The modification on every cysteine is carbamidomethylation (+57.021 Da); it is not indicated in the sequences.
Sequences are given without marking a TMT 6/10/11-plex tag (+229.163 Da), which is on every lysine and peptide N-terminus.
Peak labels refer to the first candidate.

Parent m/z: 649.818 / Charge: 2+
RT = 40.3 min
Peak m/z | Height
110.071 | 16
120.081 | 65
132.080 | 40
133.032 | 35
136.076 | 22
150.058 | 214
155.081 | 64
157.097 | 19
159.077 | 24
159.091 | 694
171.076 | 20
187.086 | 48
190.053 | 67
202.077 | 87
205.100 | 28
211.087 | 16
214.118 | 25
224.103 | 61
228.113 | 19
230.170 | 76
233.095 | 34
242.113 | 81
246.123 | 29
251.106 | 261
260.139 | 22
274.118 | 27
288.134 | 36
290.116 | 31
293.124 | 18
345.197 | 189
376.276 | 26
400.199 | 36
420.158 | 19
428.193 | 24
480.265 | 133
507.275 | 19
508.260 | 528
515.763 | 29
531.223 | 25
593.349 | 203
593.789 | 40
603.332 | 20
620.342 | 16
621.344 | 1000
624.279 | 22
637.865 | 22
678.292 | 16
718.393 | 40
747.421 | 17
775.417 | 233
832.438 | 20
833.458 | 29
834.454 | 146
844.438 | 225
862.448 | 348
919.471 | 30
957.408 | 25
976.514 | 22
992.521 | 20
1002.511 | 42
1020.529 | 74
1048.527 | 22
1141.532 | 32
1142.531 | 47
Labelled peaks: 150.058 is y1, 251.106 is y2, 678.292 is y6, 345.197 is b1, 508.260 is b2, 621.344 is b3, 718.393 is b4, 775.417 is b5, 862.448 is b6, 1048.527 is b7, 233.095 is y2-H2O, 603.332 is b3-H2O, 844.438 is b6-H2O, 480.265 is a2, 593.349 is a3, 747.421 is a5, 834.454 is a6, 1020.529 is a7, 155.081 is int PG, 224.103 is int PGS-H2O, 242.113 is int PGS, 246.123 is int SW-CO, 260.139 is int WT-CO, 274.118 is int SW, 288.134 is int WT, 428.193 is int PGSW, 136.076 is imm Y, 159.091 is imm W, 230.170 is tag ion
Candidate: DYLPGSWTM
Confidence in the match: high
Modified residues: only the fixed ones | Molecular formula: C57[13C]4H88N11[15N]O17S | Share of listed intensity explained: 82% | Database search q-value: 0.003 | Neutral mass: 1297.621 Da | Peptide ends: one end was not made by the enzyme | Residues the ladder does not order: none

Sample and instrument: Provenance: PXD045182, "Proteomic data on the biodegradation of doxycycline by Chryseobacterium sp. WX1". Sampled organism(s): Chryseobacterium sp. P567. Sample conditions: strain: WX1; material: cells; time: 24 h; medium: doxycycline degradation medium. Digestion: trypsin. Acquired on Orbitrap Exploris 480 with HCD.